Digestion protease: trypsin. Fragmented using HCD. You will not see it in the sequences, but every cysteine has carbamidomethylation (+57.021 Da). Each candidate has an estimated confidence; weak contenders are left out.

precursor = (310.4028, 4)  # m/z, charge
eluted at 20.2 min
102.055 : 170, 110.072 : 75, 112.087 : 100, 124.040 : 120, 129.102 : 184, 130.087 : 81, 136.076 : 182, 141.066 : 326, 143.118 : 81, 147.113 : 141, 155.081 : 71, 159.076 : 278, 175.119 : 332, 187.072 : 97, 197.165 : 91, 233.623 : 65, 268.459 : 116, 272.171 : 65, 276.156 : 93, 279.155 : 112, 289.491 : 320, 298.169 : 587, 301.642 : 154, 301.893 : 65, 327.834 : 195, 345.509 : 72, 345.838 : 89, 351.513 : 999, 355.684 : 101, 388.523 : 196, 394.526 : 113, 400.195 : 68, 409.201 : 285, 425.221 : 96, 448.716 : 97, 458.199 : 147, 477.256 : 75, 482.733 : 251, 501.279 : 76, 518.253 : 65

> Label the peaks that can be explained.
| m/z | ion |
|---|---|
| 175.119 | y1 +R |
| 298.169 | y4++ +TYR |
| 355.684 | y5++ +D |
| 289.491 | y6+++ +R |
| 327.834 | y7+++ +D |
| 351.513 | y8+++ +A |
| 394.526 | y9+++ +E |
| 187.072 | b2 +GE |
| 477.256 | y3-NH3 |
| 425.221 | y6-NH3++ |
| 482.733 | y7-NH3++ |
| 518.253 | y8-NH3++ |
| 159.076 | a2 |
| 458.199 | internal-ADRD |
| 102.055 | immonium E |
| 112.087 | immonium R-NH3 |
| 136.076 | immonium Y |

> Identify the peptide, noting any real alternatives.
GEADRDTYRR, 99%

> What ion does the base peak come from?
The peak at m/z 351.513 is the ion y8+++, which here means the last 8 residues (ADRDTYRR), charge 3+.

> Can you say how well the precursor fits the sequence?
The m/z calculates to 310.4023, so the error is +1.7 ppm.

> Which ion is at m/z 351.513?
For m/z 351.513, the assignment is y8+++: the last 8 residues (ADRDTYRR), charge 3+.